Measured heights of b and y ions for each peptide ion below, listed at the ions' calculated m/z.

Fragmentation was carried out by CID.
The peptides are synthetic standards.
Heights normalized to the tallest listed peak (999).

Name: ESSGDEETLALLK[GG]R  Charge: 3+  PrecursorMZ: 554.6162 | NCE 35
175.119 38 y1
209.132 38 y2++
265.674 113 y3++
322.216 302 y4++
357.735 170 y5++
414.277 75 y6++
417.257 189 y2
464.801 113 y7++
529.322 453 y8++
530.341 604 y3
593.843 999 y9++
643.425 113 y4
651.357 490 y10++
679.867 622 y11++
714.462 151 y5
723.383 264 y12++
744.365 19 b13++
766.899 38 y13++

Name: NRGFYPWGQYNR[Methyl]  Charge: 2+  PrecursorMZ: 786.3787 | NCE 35
271.151 110 b2
303.178 20 y2
328.173 10 b3
368.182 20 b6++
466.241 40 y3
467.730 40 y7++
475.241 80 b4
489.733 30 b8++
549.262 40 y8++
553.762 10 b9++
594.299 40 y4
635.294 40 b10++
638.305 579 b5
651.321 240 y5
692.315 20 b11++
729.357 130 y11++
735.357 40 b6
837.400 90 y6
921.437 180 b7
934.453 999 y7
978.458 100 b8
1097.516 320 y8
1106.517 200 b9
1244.585 90 y9
1269.580 80 b10
1301.606 519 y10
1383.623 340 b11

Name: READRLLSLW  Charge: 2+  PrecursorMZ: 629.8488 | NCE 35
205.097 115 y1
286.151 46 b2
314.662 103 b5++
318.181 69 y2
357.188 57 b3
371.204 46 b6++
405.213 23 y3
427.746 115 b7++
471.262 207 b8++
472.215 987 b4
518.297 11 y4
527.804 402 b9++
741.400 23 b6
787.482 999 y6
902.509 34 y7
941.516 11 b8
973.547 103 y8
1102.589 126 y9

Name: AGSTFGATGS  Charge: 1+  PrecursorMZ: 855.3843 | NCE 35
392.178 49 y5
464.214 219 b5
521.235 219 b6
539.246 463 y6
592.273 463 b7
640.294 244 y7
693.320 999 b8
727.326 171 y8
750.342 585 b9
784.347 146 y9

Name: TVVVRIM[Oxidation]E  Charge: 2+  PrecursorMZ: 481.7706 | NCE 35
148.060 10 y1
201.123 320 b2
295.096 40 y2
300.192 100 b3
334.726 10 b6++
381.713 190 y6++
399.260 110 b4
408.180 230 y3
431.247 20 y7++
555.361 50 b5
564.281 100 y4
663.349 240 y5
668.445 60 b6
762.418 999 y6
815.481 60 b7

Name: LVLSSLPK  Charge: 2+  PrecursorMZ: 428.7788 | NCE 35
213.160 300 b2
244.166 20 y2
322.703 10 y6++
326.244 30 b3
413.276 10 b4
444.282 20 y4
531.314 100 y5
613.392 10 b6
644.398 999 y6
743.466 20 y7

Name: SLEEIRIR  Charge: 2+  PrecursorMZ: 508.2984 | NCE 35
175.119 599 y1
201.123 270 b2
279.198 999 y4++
288.203 320 y2
330.166 120 b3
343.719 849 y5++
364.701 20 b6++
408.240 400 y6++
421.243 30 b7++
444.304 210 y3
459.209 200 b4
464.782 170 y7++
557.388 300 y4
572.293 50 b5
686.431 160 y5
728.394 450 b6
815.473 200 y6
841.478 420 b7

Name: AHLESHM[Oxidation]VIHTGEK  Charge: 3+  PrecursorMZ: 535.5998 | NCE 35
209.103 160 b2
322.187 60 b3
338.164 40 b6++
411.682 140 b7++
434.225 50 y4
451.230 50 b4
461.216 60 b8++
465.739 100 y8++
517.758 180 b9++
571.283 90 y5
577.785 190 y10++
586.287 50 b10++
642.306 160 y11++
665.322 20 b12++
675.321 40 b6
684.367 90 y6
698.848 999 y12++
729.843 150 b13++
767.378 20 y13++
783.436 90 y7
930.471 40 y8
1034.509 10 b9

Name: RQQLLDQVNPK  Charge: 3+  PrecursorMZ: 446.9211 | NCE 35
143.087 10 b2++
147.113 60 y1
207.116 60 b3++
229.142 90 y4++
244.166 240 y2
263.658 340 b4++
285.167 50 b2
293.171 90 y5++
320.200 889 b5++
350.685 420 y6++
358.208 380 y3
377.714 360 b6++
407.227 140 y7++
413.226 350 b3
441.743 340 b7++
457.277 410 y4
463.769 60 y8++
491.277 460 b8++
526.310 899 b4
527.798 170 y9++
548.299 440 b9++
585.336 280 y5
591.828 50 y10++
596.825 50 b10++
639.394 320 b5
700.362 999 y6
754.421 50 b6
813.446 120 y7

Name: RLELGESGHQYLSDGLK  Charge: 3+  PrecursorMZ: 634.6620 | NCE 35
256.663 10 b4++
260.197 40 y2
270.192 40 b2
316.684 20 y6++
317.218 370 y3
349.695 10 b6++
393.211 30 b7++
398.216 20 y7++
399.235 80 b3
421.722 30 b8++
432.245 50 y4
462.245 30 y8++
490.251 340 b9++
512.319 70 b4
519.277 180 y5
530.775 210 y9++
554.281 999 b10++
559.285 140 y10++
569.341 140 b5
602.801 440 y11++
667.323 30 y12++
692.354 310 b12++
695.833 60 y13++
698.383 390 b6
735.870 50 b13++
752.376 70 y14++
785.415 190 b7
793.384 769 b14++
795.425 609 y7
816.897 40 y15++
821.895 310 b15++
842.437 509 b8
873.439 40 y16++
878.437 200 b16++
923.483 310 y8
979.496 200 b9
1060.542 30 y9
1107.554 30 b10
1117.564 10 y10
1204.596 10 y11

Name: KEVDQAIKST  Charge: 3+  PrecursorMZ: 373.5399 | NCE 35
224.642 122 y4++
260.160 135 y5++
300.653 419 b5++
324.190 40 y6++
335.193 283 y3
336.172 526 b6++
357.213 40 b3
381.703 13 y7++
392.714 95 b7++
448.277 999 y4
456.761 13 b8++
472.240 108 b4
500.277 67 b9++
519.314 459 y5
600.299 270 b5
671.336 81 b6

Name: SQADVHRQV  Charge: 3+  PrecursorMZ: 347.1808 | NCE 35
216.098 190 b2
270.156 10 y4++
287.135 10 b3
319.690 450 y5++
377.204 30 y6++
402.162 110 b4
412.722 999 y7++
461.728 20 b8++
476.752 40 y8++

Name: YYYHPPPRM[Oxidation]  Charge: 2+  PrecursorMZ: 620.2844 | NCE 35
307.160 70 y5++
327.134 70 b2
375.689 130 y6++
419.207 80 y3
457.221 70 y7++
490.197 40 b3
516.260 170 y4
537.761 80 b8++
538.753 30 y8++
613.313 999 y5
627.256 180 b4
724.309 70 b5
750.372 90 y6
913.435 40 y7